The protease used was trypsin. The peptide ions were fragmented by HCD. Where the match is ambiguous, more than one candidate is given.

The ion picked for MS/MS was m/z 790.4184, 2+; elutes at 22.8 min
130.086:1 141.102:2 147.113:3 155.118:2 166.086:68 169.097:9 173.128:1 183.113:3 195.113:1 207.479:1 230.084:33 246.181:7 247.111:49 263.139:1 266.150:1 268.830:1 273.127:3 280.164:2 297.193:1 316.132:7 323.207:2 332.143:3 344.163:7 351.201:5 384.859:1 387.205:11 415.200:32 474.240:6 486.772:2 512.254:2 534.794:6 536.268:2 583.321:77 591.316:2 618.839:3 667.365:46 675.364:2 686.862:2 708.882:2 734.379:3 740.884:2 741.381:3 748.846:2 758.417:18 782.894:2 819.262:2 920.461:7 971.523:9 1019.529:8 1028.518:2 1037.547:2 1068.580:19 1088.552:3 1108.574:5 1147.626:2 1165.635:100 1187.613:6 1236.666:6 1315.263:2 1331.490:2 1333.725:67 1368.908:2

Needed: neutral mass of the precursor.
1578.822 Da, calculated as (m/z − 1.00728) × 2.

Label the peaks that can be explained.
1165.635 y10, 583.321 y10^2, 1333.725 y12, 247.111 b2, 667.365 y12^2, 415.200 b4, 1068.580 y9, 758.417 precursor-CH4SO^2, 387.205 a4, 971.523 y8, 169.097 int. PA, 316.132 int. M[Oxidation]PA, 344.163 b3, 246.181 y2, 534.794 y9^2, 1236.666 y11, 351.201 b4-CH4SO, 618.839 y11^2, 741.381 y13^2 isotope, 147.113 y1, 183.113 b2-CH4SO, 740.884 y13^2, 708.882 y13-CH4SO^2, 141.102 int. PA-CO, 323.207 int. PPK, 1147.626 y10-H2O, 512.254 b5, 280.164 b3-CH4SO, 266.150 int. PAP, 195.113 int. PP, 130.086 y1-NH3

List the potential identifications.
VM[Oxidation]PAPPPKENAWVK
Probability: 99%